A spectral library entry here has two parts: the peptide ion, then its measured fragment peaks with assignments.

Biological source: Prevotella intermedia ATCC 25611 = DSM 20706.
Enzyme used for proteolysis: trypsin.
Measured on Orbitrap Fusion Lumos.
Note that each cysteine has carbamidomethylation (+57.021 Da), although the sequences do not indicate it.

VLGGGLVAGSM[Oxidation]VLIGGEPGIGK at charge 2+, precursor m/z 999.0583
120.080 64
129.102 58 = y1-H2O
155.081 67 = int. PG
175.118 77
185.164 106 = a2
186.123 44 = y2-H2O
204.134 187 = y2
213.159 63 = b2
228.113 50
228.134 60 = int. LGG
240.170 41
246.123 45
256.108 83
257.160 128
268.165 58 = int. PGI
271.140 51
281.222 66
285.155 244 = int. LGGG
317.218 71 = y3
325.186 54 = int. PGIG
339.202 84
343.197 52
353.217 68
356.192 50
356.229 163 = y4-H2O
370.244 96
374.240 47 = y4
384.224 326 = b5
398.239 152
427.266 50
438.270 52
452.286 123
453.283 117
455.261 74
469.313 254 = a6
471.292 999 = y5
472.325 42
483.292 80
497.308 244 = b6
511.251 60
554.331 60
568.382 56 = a7
575.285 61
582.323 42 = y6-H2O
596.376 60 = b7
657.355 104 = y7
674.355 44
688.369 51
714.377 459 = y8
729.462 121
827.461 183 = y9
844.485 82
940.543 132 = y10
957.569 61
1039.613 45 = y11
1040.608 79
1266.700 128 = y14-CH4SO
1282.711 73
1330.698 131 = y14
1337.740 170 = y15-CH4SO
1401.737 160 = y15
1437.804 47
1500.802 61 = y16
1501.805 71 = y16 iso1
Estimated confidence: 0.99

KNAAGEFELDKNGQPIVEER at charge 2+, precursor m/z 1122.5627
107.615 71
118.117 96
129.102 160
149.678 100
152.804 115
158.092 119 = y1-NH3
167.467 97
169.395 98
175.119 434 = y1
178.242 501
191.039 107
202.081 112
214.934 108
227.450 111
237.717 107
252.274 132
257.125 154 = int. NAA
304.162 380 = y2
433.205 330 = y3
515.248 151 = y4-NH3
532.274 325 = y4
608.817 137
718.355 176 = b7
742.411 999 = y6
927.488 376 = y8
951.375 159
981.390 173
983.384 172
1001.497 205 = y18++
1027.412 248
1041.530 427 = y9
1058.496 247
1059.028 330
1090.540 164
1091.039 367
1114.053 401 = precursor-NH3++
1169.632 750 = y10
1284.651 352 = y11
1285.664 398 = y11 iso1
1286.651 179
1397.725 261 = y12
1398.731 275 = y12 iso1
1526.779 332 = y13
1673.844 265 = y14
1674.852 296 = y14 iso1
1682.037 167
1860.914 352
Estimated confidence: 0.99

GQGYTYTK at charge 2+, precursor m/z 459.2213
77.992 213
79.335 213
80.514 191
84.044 356 = imm(Q-NH3)
84.080 306 = imm(K-NH3)
86.096 948
98.623 201
106.039 220
120.032 203
129.065 344
129.102 999 = y1-H2O
130.086 283 = y1-NH3
136.075 559 = imm(Y)
138.048 185
141.065 226
143.117 552
147.112 443 = y1
152.034 343
155.941 208
169.060 426 = b2-NH3
172.070 227
175.119 241
178.243 471
181.558 239
186.087 457 = b2
212.065 224
214.940 201
230.149 258 = y2-H2O
247.032 189
248.160 642 = y2
260.436 203
265.118 288
271.585 232
304.129 376
436.970 214
512.269 268 = y4
527.599 191
530.342 203
608.807 234
631.386 416
716.000 216
732.354 634 = y6
798.190 256
813.361 254
Estimated confidence: 0.95

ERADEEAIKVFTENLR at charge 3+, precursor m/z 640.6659
110.071 21
120.081 61 = imm(F)
129.102 720
130.086 20
136.075 47
147.113 42
175.119 63 = y1
183.149 38
185.128 18 = int. AI
197.128 34
219.149 37 = int. VF-CO
242.186 62 = int. IK
247.145 17 = int. VF
260.197 49
282.182 24
286.152 18 = b2
288.203 18 = y2
310.213 23
365.655 26 = b6++
381.250 40
401.173 39 = b7++
402.246 60 = y3
456.319 147
472.216 76 = b4
494.335 24
503.789 140 = y8++
531.289 78 = y4
557.299 18
557.801 20
560.331 22 = y9++
562.292 115 = b10-H2O++
571.297 215 = b10++
595.299 18
595.849 33 = y10++
597.653 19 = y15+++
601.259 62 = b5
632.337 339 = y5
634.663 60 = precursor-H2O+++
634.996 80 = precursor-NH3+++
644.829 27 = b11++
672.295 20
702.306 20 = a6
730.302 217 = b6
761.394 29 = y6-H2O
762.386 32 = y6-NH3
773.343 77 = a7
779.406 999 = y6
783.326 46 = b7-H2O
801.339 666 = b7
824.416 37
860.466 23 = y7-H2O
868.424 22
878.474 833 = y7
882.507 30
886.427 250 = a8
896.412 36 = b8-H2O
914.423 741 = b8
923.488 26
931.449 93
982.469 21
1006.569 286 = y8
1042.519 158 = b9
1119.655 24 = y9
1120.658 28 = y9 iso1
Estimated confidence: 0.99

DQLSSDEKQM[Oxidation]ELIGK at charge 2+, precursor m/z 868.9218
110.071 104
129.065 36
129.102 190 = y1-H2O
130.086 78 = y1-NH3
133.060 204
147.112 113 = y1
175.119 32
186.123 75 = y2-H2O
199.180 32
201.123 35 = int. LS
204.134 492 = y2
207.087 32
216.098 62 = a2
224.114 57
226.082 95 = b2-H2O
227.066 132 = b2-NH3
244.092 999 = b2
312.155 55
317.218 178 = y3
339.165 44 = b3-H2O
357.177 167 = b3
390.169 38 = int. M[Oxidation]EL
430.302 47 = y4
444.204 34 = b4
533.235 34 = int. EKQM[Oxidation]
559.345 33 = y5
642.382 47 = y6-CH4SO
658.836 40 = y12-CH4SO++
675.295 37
690.838 62 = y12++
706.376 45 = y6
715.379 43 = y13-CH4SO++
747.383 39 = y13++
747.886 42 = y13++ iso1
753.409 32
769.868 39
770.443 38 = y7-CH4SO
775.309 33 = b7
834.442 36 = y7
836.924 129 = precursor-CH4SO++
864.334 38
898.533 44 = y8-CH4SO
951.375 75
962.530 52 = y8
977.430 43
1000.456 32
1013.448 36 = b9-H2O
1027.580 38 = y9-CH4SO
1031.462 55 = b9
1064.457 78
1091.571 65 = y9
1113.547 45
1132.547 46
1177.537 46
1178.526 37
1206.595 38 = y10
1229.637 56 = y11-CH4SO
1293.636 80 = y11
1307.545 56 = b11
1316.670 145 = y12-CH4SO
1380.668 137 = y12
1420.617 38 = b12
1429.751 40 = y13-CH4SO
1494.758 37
Estimated confidence: 0.99